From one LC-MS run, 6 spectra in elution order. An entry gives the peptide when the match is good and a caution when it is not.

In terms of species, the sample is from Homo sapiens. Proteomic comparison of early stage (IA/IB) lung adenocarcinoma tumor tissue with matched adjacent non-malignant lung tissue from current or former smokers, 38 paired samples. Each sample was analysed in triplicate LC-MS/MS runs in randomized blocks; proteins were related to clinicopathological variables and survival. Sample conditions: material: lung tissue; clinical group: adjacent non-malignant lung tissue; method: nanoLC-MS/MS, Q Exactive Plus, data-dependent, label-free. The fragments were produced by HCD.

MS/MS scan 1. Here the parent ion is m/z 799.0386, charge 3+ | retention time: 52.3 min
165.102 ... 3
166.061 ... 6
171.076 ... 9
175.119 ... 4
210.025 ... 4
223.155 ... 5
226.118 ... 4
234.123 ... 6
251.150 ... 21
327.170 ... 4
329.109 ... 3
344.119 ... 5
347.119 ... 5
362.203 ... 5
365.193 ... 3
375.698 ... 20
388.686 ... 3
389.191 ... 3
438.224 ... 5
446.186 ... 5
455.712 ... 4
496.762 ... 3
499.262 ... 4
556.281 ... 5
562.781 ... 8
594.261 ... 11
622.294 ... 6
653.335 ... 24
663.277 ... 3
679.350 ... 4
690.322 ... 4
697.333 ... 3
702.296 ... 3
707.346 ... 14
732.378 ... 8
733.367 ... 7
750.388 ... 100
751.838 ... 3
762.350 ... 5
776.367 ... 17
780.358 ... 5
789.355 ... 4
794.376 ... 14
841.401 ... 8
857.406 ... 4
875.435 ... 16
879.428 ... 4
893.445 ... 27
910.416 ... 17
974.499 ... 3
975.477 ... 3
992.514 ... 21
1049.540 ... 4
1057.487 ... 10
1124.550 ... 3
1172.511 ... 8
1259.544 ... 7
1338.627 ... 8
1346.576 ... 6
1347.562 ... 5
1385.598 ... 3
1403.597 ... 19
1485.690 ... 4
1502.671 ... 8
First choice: LHNN[Deamidated]NISVVGSSDFC[Carbamidomethyl]PPGHNTK, probability 0.55; LHNNN[Deamidated]ISVVGSSDFC[Carbamidomethyl]PPGHNTK, probability 0.35; LHN[Deamidated]NNISVVGSSDFC[Carbamidomethyl]PPGHNTK, probability 0.05
Assignments under the best match:
- y3, 362.203
- y4, 499.262
- y5, 556.281
- y6, 653.335
- y6^2+, 327.170
- y7, 750.388
- y7^2+, 375.698
- y8, 910.416
- y8^2+, 455.712
- y9, 1057.487
- y10, 1172.511
- y11, 1259.544
- y12, 1346.576
- y13, 1403.597
- y13^2+, 702.296
- y14, 1502.671
- y14^2+, 751.838
- b2, 251.150
- b3, 365.193
- b5, 594.261
- b6, 707.346
- b7, 794.376
- b8, 893.445
- b9, 992.514
- b9^2+, 496.762
- b10, 1049.540
- b13, 1338.627
- b14, 1485.690
- y7-H2O, 732.378
- y7-NH3, 733.367
- y13-H2O, 1385.598
- b6-NH3, 690.322
- b7-H2O, 776.367
- b7-H2O^2+, 388.686
- b8-H2O, 875.435
- b8-H2O^2+, 438.224
- b9-H2O, 974.499
- a2, 223.155
- a6, 679.350
- int NN[Deamidated]N, 344.119
- int GSSD, 347.119
- int PPGH, 389.191

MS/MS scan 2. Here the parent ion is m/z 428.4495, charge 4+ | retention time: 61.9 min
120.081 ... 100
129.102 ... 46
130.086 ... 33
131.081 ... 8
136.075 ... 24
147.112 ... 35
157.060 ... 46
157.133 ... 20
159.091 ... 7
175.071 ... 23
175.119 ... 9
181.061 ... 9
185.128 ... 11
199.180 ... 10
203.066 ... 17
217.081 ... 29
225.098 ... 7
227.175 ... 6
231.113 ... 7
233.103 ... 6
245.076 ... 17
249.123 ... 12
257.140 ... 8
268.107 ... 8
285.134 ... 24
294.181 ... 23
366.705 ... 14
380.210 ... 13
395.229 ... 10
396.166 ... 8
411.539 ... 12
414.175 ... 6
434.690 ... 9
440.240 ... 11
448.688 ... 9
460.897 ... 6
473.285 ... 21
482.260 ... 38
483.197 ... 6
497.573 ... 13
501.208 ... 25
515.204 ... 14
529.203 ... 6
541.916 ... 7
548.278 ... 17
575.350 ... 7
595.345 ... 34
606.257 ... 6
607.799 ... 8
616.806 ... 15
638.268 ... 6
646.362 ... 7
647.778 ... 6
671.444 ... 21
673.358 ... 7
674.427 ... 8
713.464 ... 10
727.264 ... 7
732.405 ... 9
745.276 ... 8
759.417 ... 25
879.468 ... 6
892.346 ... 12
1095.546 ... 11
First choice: SDEFHSEFHLSTFK, probability 0.99
Precursor error: +0.2 ppm
Matched intensity: 62%
Stretches of unproven order: E3-F4, S6-E7
Assignments:
- y1, 147.112
- y2, 294.181
- y3, 395.229
- y4, 482.260
- y5, 595.345
- y6, 732.405
- y6^2+, 366.705
- y7, 879.468
- y7^2+, 440.240
- y9, 1095.546
- y9^2+, 548.278
- y10^2+, 616.806
- y10^3+, 411.539
- y13^3+, 541.916
- b2, 203.066
- y1-H2O, 129.102
- y1-NH3, 130.086
- y10-H2O^2+, 607.799
- b10-H2O^2+, 606.257
- a2, 175.071
- int SE, 217.081
- int HS, 225.098
- int TF-H2O, 231.113
- int DE, 245.076
- int TF, 249.123
- int FH-CO, 257.140
- int FH, 285.134
- int EFH-H2O, 396.166
- int EFH, 414.175
- int EFHS, 501.208
- int DEFH, 529.203
- imm(F), 120.081

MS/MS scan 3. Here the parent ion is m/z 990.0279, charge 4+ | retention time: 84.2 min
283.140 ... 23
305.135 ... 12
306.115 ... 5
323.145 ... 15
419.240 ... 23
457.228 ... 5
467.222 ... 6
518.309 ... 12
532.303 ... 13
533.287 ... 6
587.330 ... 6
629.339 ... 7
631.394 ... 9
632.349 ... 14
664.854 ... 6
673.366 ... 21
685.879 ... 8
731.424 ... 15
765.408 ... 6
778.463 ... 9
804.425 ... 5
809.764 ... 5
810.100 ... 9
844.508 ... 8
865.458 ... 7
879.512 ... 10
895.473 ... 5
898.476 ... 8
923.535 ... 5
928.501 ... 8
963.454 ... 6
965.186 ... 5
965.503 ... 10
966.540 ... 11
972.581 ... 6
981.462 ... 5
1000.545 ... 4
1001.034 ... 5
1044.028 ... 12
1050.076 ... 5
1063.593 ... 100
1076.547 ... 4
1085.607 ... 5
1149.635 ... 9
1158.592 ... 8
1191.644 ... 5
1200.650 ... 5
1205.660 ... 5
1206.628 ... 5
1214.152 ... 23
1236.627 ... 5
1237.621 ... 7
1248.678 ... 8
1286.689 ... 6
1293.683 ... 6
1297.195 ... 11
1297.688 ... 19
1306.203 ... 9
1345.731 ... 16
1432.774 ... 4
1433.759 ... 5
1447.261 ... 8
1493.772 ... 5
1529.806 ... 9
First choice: HGQPLVVLQGNNIILEHHVAQEPSPGQPSTFIVPFR picked at isotope +1, probability 0.90
Matched intensity: 79%
Stretches of unproven order: H1-Q3, P4-L5, G10-N12, I14-H18, P34-R36
Assignments:
- y3, 419.240
- y4, 518.309
- y5, 631.394
- y6, 778.463
- y7, 879.512
- y8, 966.540
- y9, 1063.593
- y9^2+, 532.303
- y10, 1191.644
- y11, 1248.678
- y12, 1345.731
- y12^2+, 673.366
- y13, 1432.774
- y14, 1529.806
- y14^2+, 765.408
- y23^2+, 1293.683
- b3, 323.145
- b5, 533.287
- b6, 632.349
- b7, 731.424
- b8, 844.508
- b9, 972.581
- b12^2+, 629.339
- b13^2+, 685.879
- b18^2+, 1000.545
- b19^2+, 1050.076
- b20^2+, 1085.607
- b21^2+, 1149.635
- b22^2+, 1214.152
- b22^3+, 809.764
- b24^2+, 1306.203
- b27^2+, 1447.261
- b27^3+, 965.186
- y10-H2O^2+, 587.330
- y12-NH3^2+, 664.854
- b3-H2O, 305.135
- b3-NH3, 306.115
- b24-H2O^2+, 1297.195
- b24-NH3^2+, 1297.688
- int GQP, 283.140
- b22^3+ isotope, 810.100

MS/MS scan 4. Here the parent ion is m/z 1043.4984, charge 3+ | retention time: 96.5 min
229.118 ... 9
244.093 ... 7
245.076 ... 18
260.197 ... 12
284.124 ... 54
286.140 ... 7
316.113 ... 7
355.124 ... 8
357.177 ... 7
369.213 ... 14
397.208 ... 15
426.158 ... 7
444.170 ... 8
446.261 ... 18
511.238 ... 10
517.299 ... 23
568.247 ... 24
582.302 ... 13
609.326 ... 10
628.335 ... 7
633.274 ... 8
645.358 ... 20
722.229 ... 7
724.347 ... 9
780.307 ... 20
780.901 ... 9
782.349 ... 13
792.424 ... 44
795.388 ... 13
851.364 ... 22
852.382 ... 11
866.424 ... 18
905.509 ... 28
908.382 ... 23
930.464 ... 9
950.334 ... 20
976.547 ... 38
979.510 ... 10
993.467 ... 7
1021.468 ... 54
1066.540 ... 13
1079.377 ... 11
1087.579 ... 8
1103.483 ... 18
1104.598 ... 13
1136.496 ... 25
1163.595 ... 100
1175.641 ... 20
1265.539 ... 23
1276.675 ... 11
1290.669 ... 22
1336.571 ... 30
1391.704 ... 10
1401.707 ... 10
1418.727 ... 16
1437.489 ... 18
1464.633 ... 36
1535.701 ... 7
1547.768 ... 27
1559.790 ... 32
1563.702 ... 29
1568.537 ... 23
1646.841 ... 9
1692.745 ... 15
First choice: Q[Deamidated]ANRDPDAGIDEAQVEQDAQALFQAGELK, probability 0.80
Assignments:
- y2, 260.197
- y4, 446.261
- y5, 517.299
- y6, 645.358
- y7, 792.424
- y8, 905.509
- y9, 976.547
- y10, 1104.598
- y11, 1175.641
- y12, 1290.669
- y13, 1418.727
- y14, 1547.768
- y15, 1646.841
- y6-NH3, 628.335
- y10-NH3, 1087.579
- y13-NH3, 1401.707
- b5-H2O, 568.247
- b8-H2O, 851.364
- b9-H2O, 908.382
- b10-H2O, 1021.468
- b10-H2O^2+, 511.238
- b11-H2O, 1136.496
- b12-H2O, 1265.539
- b12-H2O^2+, 633.274
- b13-H2O, 1336.571
- b14-H2O, 1464.633
- b15-H2O, 1563.702
- b15-H2O^2+, 782.349
- b16-H2O, 1692.745
- b21-H2O^2+, 1103.483
- int ID, 229.118
- int QD, 244.093
- int DE, 245.076
- int PDA, 284.124
- int GID, 286.140
- int DEA, 316.113
- int QVE, 357.177
- int DEAQ, 444.170

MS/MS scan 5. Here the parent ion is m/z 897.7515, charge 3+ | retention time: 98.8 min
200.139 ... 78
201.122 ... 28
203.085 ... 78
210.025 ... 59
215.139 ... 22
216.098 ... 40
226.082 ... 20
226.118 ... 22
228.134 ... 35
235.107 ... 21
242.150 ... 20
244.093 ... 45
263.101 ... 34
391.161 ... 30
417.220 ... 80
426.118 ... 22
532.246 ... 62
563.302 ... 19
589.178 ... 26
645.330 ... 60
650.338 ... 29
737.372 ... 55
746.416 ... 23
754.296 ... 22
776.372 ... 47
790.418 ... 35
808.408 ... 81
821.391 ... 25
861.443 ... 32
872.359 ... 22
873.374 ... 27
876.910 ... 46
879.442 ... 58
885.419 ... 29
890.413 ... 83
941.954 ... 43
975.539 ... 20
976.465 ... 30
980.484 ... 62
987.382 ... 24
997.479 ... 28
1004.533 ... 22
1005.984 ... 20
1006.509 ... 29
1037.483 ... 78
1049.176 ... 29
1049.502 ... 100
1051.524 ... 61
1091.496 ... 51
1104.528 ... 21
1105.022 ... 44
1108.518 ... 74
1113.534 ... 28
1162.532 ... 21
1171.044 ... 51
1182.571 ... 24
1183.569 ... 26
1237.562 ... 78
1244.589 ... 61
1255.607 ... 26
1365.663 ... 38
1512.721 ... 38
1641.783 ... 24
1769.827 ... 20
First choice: AMFDQSQIQEFKEAFNMIDQNR picked at isotope +1, probability 0.90
Matched intensity: 59%
Stretches of unproven order: A1-M2, Q20-R22
Assignments:
- y3, 417.220
- y4, 532.246
- y5, 645.330
- y6, 776.372
- y7, 890.413
- y8, 1037.483
- y9, 1108.518
- y10, 1237.562
- y11, 1365.663
- y12, 1512.721
- y13, 1641.783
- y13^2+, 821.391
- y14, 1769.827
- y14^2+, 885.419
- y15^2+, 941.954
- y16^2+, 1005.984
- y17^2+, 1049.502
- y18^2+, 1113.534
- y19^2+, 1171.044
- y20^2+, 1244.589
- b2, 203.085
- y9-NH3, 1091.496
- y14-NH3^2+, 876.910
- y16-NH3^2+, 997.479
- y18-H2O^2+, 1104.528
- y18-NH3^2+, 1105.022
- y19-NH3^2+, 1162.532
- int QS, 216.098
- int FD-CO, 235.107
- int QI, 242.150
- int DQ, 244.093
- int FD, 263.101
- int FDQ, 391.161

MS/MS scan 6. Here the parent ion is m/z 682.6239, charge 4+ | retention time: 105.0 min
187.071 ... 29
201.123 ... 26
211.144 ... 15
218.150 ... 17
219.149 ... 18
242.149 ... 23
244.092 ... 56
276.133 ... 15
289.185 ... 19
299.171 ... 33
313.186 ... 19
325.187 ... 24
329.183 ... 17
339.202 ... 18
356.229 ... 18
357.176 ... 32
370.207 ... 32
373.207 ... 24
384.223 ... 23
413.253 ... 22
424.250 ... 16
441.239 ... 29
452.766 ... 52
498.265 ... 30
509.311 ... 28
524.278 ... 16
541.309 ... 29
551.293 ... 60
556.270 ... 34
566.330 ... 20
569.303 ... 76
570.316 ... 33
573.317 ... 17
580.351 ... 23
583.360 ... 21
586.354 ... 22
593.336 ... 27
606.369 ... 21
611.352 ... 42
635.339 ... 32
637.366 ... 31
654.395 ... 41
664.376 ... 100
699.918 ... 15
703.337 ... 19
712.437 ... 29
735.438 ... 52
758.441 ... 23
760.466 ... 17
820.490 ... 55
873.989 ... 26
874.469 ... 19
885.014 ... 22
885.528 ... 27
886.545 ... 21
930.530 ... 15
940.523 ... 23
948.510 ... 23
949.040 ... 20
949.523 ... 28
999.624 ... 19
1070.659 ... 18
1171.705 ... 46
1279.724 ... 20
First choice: DAGLQAFQQEGIANITALKDQLLAAK, probability 0.99
Precursor error: +2.3 ppm
Matched intensity: 38%
Stretches of unproven order: D1-A2, Q5-A6, G11-I12, N14-I15, D20-L23, A25-K26
Assignments:
- y2, 218.150
- y3, 289.185
- y7, 758.441
- y8, 886.545
- y9, 999.624
- y10, 1070.659
- y11, 1171.705
- y11^2+, 586.354
- y13^2+, 699.918
- y14^2+, 735.438
- y16^2+, 820.490
- y17^2+, 885.014
- y18^2+, 949.040
- b2, 187.071
- b3, 244.092
- b4, 357.176
- b6, 556.270
- b7, 703.337
- y2-NH3, 201.123
- y18-NH3^2+, 940.523
- a4, 329.183
- int AGL, 242.149
- int GLQ, 299.171
- int LQA, 313.186
- int AGLQ, 370.207